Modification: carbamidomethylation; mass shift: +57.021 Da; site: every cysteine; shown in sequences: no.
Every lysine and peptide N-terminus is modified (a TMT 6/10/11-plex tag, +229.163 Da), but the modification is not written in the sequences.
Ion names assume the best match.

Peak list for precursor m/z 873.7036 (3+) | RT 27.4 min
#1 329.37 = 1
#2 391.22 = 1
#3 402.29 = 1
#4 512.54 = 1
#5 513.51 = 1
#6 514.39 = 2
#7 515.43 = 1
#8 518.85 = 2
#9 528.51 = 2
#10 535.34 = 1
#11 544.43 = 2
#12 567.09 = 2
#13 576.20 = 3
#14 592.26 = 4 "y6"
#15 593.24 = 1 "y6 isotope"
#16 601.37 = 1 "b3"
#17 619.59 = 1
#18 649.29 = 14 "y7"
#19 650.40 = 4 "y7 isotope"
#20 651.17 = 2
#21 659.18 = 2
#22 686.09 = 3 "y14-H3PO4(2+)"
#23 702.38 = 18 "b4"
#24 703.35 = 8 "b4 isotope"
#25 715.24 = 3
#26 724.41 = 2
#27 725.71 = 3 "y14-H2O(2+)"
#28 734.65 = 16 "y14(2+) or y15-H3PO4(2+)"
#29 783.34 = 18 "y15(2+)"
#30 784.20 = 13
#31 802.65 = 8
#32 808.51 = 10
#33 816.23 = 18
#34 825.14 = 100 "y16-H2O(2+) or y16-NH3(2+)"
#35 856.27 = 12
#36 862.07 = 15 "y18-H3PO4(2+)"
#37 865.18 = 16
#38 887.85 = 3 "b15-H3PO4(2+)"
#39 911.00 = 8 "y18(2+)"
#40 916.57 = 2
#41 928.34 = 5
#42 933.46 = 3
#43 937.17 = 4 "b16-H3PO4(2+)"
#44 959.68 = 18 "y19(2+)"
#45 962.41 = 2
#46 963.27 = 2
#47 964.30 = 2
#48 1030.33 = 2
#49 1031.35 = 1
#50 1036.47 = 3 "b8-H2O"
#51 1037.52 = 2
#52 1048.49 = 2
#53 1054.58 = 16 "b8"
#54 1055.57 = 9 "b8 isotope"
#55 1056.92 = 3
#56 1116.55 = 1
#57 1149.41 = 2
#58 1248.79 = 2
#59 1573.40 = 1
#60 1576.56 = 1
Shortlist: {"WQGTPGPTPGS[+79.9663]DVDS[+79.9663]VGGGSESR": "strong"}
Elemental formula: C100[13C]4H162N29[15N]O45P2
Matched intensity: 66%
Bonds covered: 6 of 22
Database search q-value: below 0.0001
Taxon: Homo sapiens
Observed mass: 2618.089 Da
Order taken from the database: W1-G3, G6-T8, P9-V16, G18-R23

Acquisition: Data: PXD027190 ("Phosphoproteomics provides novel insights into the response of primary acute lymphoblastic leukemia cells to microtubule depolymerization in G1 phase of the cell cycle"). This sample is of Homo sapiens origin. The sample: strain: ALL-5 primary acute lymphoblastic leukemia cells; material: cells (G1 phase, elutriated); health: acute lymphoblastic leukemia; medium: Iscove's Modified Dulbecco's Medium with supplements; extract: phosphopeptide enriched (TiO2 and Fe-NTA). Protease for the digest: trypsin. Data acquired on Orbitrap Fusion Lumos. Fragments were measured at unit resolution, so match them within 0.5 m/z.